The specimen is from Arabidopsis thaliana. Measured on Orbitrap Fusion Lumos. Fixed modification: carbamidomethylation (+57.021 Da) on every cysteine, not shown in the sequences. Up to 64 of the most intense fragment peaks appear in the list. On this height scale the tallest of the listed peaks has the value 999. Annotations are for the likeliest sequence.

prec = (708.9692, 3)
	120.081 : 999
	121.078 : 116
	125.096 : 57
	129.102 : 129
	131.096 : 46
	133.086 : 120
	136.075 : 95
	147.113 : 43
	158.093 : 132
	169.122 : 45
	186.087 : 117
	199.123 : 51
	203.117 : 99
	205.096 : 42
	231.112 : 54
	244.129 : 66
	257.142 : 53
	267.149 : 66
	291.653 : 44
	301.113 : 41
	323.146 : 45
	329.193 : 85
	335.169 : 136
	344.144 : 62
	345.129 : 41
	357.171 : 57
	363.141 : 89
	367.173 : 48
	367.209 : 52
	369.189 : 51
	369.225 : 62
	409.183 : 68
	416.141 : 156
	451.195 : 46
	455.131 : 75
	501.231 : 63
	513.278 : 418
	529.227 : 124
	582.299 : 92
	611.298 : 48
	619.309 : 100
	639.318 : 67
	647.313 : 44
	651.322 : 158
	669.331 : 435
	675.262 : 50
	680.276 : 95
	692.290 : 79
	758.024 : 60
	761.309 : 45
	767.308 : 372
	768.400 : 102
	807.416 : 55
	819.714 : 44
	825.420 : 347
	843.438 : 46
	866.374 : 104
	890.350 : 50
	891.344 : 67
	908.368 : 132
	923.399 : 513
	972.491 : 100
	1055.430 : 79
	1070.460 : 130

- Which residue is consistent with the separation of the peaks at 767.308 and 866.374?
  A gap of 99.066 fits valine (V), residue mass 99.068.

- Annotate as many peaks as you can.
  329.193 y3+, 513.278 y5+, 257.142 y5++, 680.276 y6+, 767.308 y7+, 866.374 y8+, 923.399 y9+, 1070.460 y10+, 186.087 b2+, 301.113 b3+, 416.141 b4+, 529.227 b5+, 692.290 b6+, 908.368 b8+, 1055.430 b9+, 582.299 y6-H3PO4+, 291.653 y6-H3PO4++, 669.331 y7-H3PO4+, 335.169 y7-H3PO4++, 768.400 y8-H3PO4+, 825.420 y9-H3PO4+, 972.491 y10-H3PO4+, 675.262 b6-NH3+, 761.309 b7-H2O+, 890.350 b8-H2O+, 891.344 b8-NH3+, 158.093 a2+, 501.231 a5+, 205.096 int. FG, 244.129 int. GVS, 344.144 int. DDI, 120.081 imm. F, 136.075 imm. Y

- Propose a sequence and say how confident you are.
  NADDIYSEFFGVSS[Phospho]PSGPR (near certain)

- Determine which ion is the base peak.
  The signal at m/z 120.081 corresponds to imm. F, namely the immonium ion of phenylalanine.

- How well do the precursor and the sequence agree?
  Against the calculated m/z of 708.9685, the error is +1.0 ppm.

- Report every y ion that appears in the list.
  y3, y5, y6, y7, y8, y9 and y10.

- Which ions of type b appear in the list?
  b2, b3, b4, b5, b6, b8 and b9.